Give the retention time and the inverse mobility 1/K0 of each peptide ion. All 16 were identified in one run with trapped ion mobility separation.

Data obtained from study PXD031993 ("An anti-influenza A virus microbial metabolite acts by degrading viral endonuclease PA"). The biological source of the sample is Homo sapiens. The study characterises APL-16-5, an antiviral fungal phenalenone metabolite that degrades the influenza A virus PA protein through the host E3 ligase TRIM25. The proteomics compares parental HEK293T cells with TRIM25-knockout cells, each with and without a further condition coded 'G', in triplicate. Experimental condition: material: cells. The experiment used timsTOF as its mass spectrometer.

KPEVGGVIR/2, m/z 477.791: 13.1 min, 1/K0 0.825
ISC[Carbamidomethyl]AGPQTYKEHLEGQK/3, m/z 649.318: 16.4 min, 1/K0 0.928
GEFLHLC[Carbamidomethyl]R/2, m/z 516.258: 30.8 min, 1/K0 0.867
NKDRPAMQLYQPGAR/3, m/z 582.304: 20.8 min, 1/K0 0.852
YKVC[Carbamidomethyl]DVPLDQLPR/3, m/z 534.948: 46.3 min, 1/K0 0.802
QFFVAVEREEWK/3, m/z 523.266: 51.1 min, 1/K0 0.858
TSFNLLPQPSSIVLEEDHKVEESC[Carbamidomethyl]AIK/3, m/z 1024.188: 66.8 min, 1/K0 1.074
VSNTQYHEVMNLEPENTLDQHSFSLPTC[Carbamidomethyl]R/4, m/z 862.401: 59.0 min, 1/K0 1.021
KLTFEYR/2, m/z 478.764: 24.6 min, 1/K0 0.860
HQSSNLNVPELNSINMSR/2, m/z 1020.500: 47.8 min, 1/K0 1.184
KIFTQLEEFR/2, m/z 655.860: 44.5 min, 1/K0 0.994
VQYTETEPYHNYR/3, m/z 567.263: 20.0 min, 1/K0 0.870
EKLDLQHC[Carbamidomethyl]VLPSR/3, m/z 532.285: 31.8 min, 1/K0 0.805
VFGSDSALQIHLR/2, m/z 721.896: 49.2 min, 1/K0 1.073
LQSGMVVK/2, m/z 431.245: 17.1 min, 1/K0 0.785
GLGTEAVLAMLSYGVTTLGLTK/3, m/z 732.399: 88.2 min, 1/K0 0.910